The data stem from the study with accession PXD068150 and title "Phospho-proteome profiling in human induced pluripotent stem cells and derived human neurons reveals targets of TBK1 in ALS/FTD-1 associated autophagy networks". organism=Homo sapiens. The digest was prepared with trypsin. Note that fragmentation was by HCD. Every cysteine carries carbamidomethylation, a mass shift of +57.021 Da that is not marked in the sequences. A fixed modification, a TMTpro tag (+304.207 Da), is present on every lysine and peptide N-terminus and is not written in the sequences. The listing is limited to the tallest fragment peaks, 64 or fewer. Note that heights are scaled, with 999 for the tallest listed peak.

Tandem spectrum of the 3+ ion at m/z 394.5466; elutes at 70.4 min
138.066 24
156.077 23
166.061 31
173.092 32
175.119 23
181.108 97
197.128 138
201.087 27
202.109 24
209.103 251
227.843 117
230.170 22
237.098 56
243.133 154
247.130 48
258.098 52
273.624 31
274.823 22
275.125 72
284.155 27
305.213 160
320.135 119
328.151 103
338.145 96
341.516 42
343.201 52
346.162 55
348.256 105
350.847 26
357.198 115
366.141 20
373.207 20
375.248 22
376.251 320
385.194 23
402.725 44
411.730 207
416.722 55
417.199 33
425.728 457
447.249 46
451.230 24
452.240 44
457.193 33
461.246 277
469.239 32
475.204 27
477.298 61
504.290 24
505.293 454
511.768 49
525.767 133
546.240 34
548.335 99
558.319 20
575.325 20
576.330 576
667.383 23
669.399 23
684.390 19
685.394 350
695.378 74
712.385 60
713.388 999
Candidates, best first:
1. AEAHHAEL	very strong
Calculated mass: 1180.6161 Da
Error: +1.6 ppm
Bond coverage: 7 of 7
Residues whose order the peaks leave open: none
Ions assigned: internal EA-CO at 173.09 | internal AH-CO at 181.11 | internal EA at 201.09 | internal AH at 209.10 | y(2)-H2O at 243.13 | internal HH-CO at 247.13 | internal HH at 275.13 | whole tag at 305.21 | internal EAH-H2O at 320.14 | internal EAH at 338.15 | internal AHH at 346.16 | a(1) at 348.26 | b(4)++ at 357.20 | b(1) at 376.25 | b(5)-H2O++ at 416.72 | internal AHHA at 417.20 | b(5)++ at 425.73 | y(4)-H2O at 451.23 | b(6)-H2O++ at 452.24 | b(6)++ at 461.25 | y(4) at 469.24 | internal EAHH at 475.20 | a(2) at 477.30 | b(2) at 505.29 | b(7)++ at 525.77 | a(3) at 548.34 | b(3)-H2O at 558.32 | b(3) at 576.33 | a(4) at 685.39 | b(4)-H2O at 695.38 | b(4) at 713.39